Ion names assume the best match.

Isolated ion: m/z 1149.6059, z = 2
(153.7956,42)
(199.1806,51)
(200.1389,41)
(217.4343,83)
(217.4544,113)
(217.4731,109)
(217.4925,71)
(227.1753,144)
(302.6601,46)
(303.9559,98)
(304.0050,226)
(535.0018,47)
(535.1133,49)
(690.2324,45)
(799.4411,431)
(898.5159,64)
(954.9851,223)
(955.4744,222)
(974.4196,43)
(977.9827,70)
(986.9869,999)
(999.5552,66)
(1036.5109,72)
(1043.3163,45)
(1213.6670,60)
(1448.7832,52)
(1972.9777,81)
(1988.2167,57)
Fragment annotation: 799.4411 = y8; 898.5159 = y9; 999.5552 = y10; 1213.6670 = y12; 1972.9777 = y19; 986.9869 = y19^2; 1036.5109 = y20^2; 227.1753 = b2; 954.9851 = y19-CH4SO^2; 977.9827 = y19-H2O^2; 199.1806 = a2
Peptide matches:
- IIVPPESDSM[+15.9949]TLTVPGANLTAR (confidence 90%)
Modifications: oxidation on M10
Molecular formula: C99H168N26O34S
Theoretical neutral mass: 2297.1937 Da
Error: +1.5 ppm
Bonds covered: 6 of 21
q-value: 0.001
Stretches of unproven order: P4-M10, T11-L12, P15-R22

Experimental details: Organism(s): Danio rerio. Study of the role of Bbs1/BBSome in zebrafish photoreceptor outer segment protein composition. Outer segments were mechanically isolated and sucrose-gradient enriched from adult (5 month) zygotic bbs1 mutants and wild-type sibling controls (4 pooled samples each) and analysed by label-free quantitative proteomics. Recorded for this sample: material: photoreceptor outer segments (retina); genotype: wild type sibling; time: adult, 5 months; extract: sucrose gradient enriched outer segments. Proteolytic enzyme: trypsin. Fragmentation: HCD; instrument: Q Exactive HF.